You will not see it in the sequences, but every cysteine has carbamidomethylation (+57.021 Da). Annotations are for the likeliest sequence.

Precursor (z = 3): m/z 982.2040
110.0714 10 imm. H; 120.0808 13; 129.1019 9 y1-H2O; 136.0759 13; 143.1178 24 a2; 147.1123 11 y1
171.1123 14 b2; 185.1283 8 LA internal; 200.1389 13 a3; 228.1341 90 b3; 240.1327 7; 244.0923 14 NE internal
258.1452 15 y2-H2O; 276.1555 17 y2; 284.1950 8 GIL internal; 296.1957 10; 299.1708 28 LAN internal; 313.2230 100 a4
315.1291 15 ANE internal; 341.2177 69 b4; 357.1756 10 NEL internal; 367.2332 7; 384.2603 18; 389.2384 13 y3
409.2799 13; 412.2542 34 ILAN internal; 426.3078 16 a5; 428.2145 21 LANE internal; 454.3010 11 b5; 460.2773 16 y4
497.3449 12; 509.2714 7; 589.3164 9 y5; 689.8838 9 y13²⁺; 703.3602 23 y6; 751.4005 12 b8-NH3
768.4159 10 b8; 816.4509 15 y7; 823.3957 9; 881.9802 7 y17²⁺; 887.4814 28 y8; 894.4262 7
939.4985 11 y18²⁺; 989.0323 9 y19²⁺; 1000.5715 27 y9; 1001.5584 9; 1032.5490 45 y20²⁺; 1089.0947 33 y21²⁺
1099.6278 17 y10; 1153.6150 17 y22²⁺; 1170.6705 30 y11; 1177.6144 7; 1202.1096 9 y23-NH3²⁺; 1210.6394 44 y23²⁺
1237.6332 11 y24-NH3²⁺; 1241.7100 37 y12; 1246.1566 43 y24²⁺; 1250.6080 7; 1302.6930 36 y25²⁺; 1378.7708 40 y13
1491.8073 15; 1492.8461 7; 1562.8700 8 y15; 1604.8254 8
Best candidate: IGGILANELSVDEAALHAAVIAINEAIEK
How sure: 99%
Chemical formula: C130H218N34O43
Intensity explained: 87%
Cleavages seen: 25 of 28
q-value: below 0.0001
Protein match: Ras GTPase-activating-like protein IQGAP2 (Iqgap2, Q3UQ44)
Protein positions: 199-227
Species: Mus musculus
Precursor neutral mass: 2943.590 Da
Order not shown by the fragments: I1-G2, E13-A14, A15-L16

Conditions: Species of origin: Mus musculus. Conditions of this sample: genotype: wild type; material: intestine; extract: integral membrane fraction (carbonate-extracted); time: adult. Enzyme used for proteolysis: trypsin.